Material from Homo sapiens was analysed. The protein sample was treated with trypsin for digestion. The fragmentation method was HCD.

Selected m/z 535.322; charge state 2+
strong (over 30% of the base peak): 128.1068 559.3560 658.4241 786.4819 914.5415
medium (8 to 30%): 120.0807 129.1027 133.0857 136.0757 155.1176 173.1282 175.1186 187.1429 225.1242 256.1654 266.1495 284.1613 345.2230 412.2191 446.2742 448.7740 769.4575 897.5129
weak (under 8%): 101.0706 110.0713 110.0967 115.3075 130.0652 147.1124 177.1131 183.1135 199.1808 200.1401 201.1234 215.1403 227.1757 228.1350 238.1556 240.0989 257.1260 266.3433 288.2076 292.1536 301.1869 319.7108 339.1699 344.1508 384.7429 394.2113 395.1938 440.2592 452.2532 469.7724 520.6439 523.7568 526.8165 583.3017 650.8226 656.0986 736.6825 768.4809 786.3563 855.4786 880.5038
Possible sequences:
1. [Acetyl]-LQQVLTGLR (0.99)
Modifications: acetylation on the N-terminus
Molecular formula: C47H84N14O14
Bond coverage: 7 of 8
Protein: Tubulin-specific chaperone D (TBCD, Q9BTW9)
Peak assignments: y1 +R 175.1186, y3 +GL 345.2230, y4 +T 446.2742, y5 +L 559.3560, y6 +V 658.4241, y7 +Q 786.4819, y8 +Q 914.5415, b2 +[Acetyl]-LQ 284.1613, b3 +Q 412.2191, y7-NH3 769.4575, y7-H2O^2 384.7429, y8-NH3 897.5129, y8-H2O^2 448.7740, b2-H2O 266.1495, b3-H2O 394.2113, b3-NH3 395.1938, a1 128.1068, a2 256.1654, int LT-CO 187.1429, int QV-CO 200.1401, int LT 215.1403, int QV 228.1350, int QQ 257.1260, imm. Q 101.0706